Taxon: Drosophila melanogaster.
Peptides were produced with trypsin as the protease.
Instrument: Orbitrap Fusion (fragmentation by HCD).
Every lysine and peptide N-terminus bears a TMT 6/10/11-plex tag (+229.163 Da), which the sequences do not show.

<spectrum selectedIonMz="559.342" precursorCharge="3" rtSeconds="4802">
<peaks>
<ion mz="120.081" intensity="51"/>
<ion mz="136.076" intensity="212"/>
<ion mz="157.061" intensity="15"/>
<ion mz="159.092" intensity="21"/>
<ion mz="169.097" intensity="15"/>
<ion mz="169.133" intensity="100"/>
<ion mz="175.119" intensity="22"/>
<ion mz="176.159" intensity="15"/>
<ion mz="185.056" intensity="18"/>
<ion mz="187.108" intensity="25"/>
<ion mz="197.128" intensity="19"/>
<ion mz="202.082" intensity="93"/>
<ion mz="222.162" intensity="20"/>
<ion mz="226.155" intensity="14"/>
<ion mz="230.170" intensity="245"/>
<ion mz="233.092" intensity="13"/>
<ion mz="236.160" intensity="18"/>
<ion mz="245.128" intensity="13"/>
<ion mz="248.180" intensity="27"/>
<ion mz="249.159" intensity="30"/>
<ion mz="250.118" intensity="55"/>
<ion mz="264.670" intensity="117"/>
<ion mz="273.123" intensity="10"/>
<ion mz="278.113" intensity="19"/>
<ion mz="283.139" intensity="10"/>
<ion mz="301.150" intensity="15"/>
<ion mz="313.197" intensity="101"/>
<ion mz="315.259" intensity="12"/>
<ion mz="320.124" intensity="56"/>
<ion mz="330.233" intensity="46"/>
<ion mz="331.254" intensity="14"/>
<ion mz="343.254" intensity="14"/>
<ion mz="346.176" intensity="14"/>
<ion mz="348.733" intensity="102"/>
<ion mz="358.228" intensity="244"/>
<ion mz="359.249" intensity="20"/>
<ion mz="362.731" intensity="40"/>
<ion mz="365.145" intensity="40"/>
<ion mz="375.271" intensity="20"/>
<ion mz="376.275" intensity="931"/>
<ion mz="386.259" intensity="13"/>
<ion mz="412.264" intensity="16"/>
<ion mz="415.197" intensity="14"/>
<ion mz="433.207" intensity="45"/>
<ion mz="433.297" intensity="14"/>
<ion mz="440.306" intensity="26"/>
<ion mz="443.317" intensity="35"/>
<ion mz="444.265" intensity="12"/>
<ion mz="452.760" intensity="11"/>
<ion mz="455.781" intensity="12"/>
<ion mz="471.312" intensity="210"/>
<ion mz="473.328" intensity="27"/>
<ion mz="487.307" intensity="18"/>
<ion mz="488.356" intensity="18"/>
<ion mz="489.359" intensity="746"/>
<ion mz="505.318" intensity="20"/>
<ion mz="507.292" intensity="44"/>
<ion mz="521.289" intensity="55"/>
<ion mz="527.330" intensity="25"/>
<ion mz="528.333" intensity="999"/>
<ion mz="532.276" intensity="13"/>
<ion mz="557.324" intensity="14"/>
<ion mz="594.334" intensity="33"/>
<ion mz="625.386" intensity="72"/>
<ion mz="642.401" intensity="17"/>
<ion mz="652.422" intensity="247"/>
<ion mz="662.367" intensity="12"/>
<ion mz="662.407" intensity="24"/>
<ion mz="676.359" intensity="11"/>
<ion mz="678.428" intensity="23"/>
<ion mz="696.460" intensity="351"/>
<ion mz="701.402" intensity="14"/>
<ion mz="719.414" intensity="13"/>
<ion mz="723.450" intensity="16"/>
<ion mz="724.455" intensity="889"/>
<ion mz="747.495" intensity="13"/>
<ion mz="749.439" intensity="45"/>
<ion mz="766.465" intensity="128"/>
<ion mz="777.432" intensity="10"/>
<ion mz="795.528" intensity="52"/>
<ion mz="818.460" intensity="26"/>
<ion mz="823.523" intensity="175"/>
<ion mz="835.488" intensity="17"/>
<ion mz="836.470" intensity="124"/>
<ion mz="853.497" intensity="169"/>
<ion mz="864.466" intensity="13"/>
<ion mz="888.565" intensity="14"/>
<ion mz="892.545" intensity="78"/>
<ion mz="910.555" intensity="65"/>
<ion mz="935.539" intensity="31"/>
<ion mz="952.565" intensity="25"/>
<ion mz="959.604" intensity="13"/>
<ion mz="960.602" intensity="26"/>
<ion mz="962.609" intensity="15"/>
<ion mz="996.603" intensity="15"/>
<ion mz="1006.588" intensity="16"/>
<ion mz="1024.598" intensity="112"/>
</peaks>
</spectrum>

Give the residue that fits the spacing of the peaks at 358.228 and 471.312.
The spacing comes out at 113.084. That corresponds to leucine or isoleucine (L/I), residue mass 113.084.

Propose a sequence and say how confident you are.
1) QLGPVVSNYIK (0.99)

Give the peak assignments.
Imm-Y at 136.076, internal VS-H2O at 169.097, internal PV-CO at 169.133, internal VS at 187.108, internal PV at 197.128, internal SN at 202.082, tag ion at 230.170, internal NY-CO at 250.118, internal NY at 278.113, internal VSN-H2O at 283.139, internal VSN at 301.150, a1 at 330.233, b1 at 358.228, y1-NH3 at 359.249, internal SNY at 365.145, y1 at 376.275, a2 at 443.317, b2 at 471.312, y2 at 489.359, b3 at 528.333, b4 at 625.386, y3 at 652.422, a5 at 696.460, b5 at 724.455, y4-NH3 at 749.439, y4 at 766.465, a6 at 795.528, b6 at 823.523, y5-H2O at 835.488, y5-NH3 at 836.470, y5 at 853.497, b7-H2O at 892.545, b7 at 910.555, y6-NH3 at 935.539, y6 at 952.565, a8 at 996.603, b8-H2O at 1006.588, b8 at 1024.598

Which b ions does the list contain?
b1, b2, b3, b4, b5, b6, b7 and b8.

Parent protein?
Translation initiation factor eIF2B subunit epsilon (EG:86E4.1, O46090), residues 575 to 585 (not unique: other genes encoding it, 1).

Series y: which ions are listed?
y1, y2, y3, y4, y5 and y6.